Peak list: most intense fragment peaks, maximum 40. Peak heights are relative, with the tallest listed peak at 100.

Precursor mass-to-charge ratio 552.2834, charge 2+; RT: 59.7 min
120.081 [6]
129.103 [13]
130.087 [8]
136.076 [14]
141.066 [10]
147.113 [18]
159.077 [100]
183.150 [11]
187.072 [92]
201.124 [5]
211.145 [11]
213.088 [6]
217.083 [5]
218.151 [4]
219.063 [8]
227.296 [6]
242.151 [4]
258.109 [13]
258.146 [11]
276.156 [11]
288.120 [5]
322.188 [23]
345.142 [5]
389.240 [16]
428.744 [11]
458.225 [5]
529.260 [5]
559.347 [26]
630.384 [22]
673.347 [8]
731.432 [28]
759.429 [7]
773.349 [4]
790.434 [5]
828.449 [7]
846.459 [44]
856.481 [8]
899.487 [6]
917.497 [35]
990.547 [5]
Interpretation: DAADTAGLLEK
Probability: 99%
Modifications: none | Molecular formula: C46H78N12O19 | Calculated monoisotopic mass: 1102.5506 Da | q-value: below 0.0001 | Neutral mass: 1102.552 Da | Residues the ladder does not order: D1-A2, G7-L8
Fragment ions: a2 at 159.077, b2 at 187.072, y8 at 846.459, y9 at 917.497, y7 at 731.432, y5 at 559.347, y6 at 630.384, y1 at 147.113, y3 at 389.240, y1-H2O at 129.103, b3 at 258.109, y2 at 276.156, y2-H2O at 258.146, y1-NH3 at 130.087, y8-H2O at 828.449, y9-H2O at 899.487, int(DTAG) at 345.142, int(ADT) at 288.120, int(DT) at 217.083, int(AGL) at 242.151

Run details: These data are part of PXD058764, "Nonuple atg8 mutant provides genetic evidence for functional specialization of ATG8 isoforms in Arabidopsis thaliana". The sample was obtained from Arabidopsis thaliana. Sample details: strain: Col-0; material: seedlings, 7-day-old; extract: streptavidin pull-down of biotinylated proteins, on-bead trypsin digest. The digesting enzyme was trypsin. Which instrument and fragmentation? Orbitrap Exploris 480 and HCD.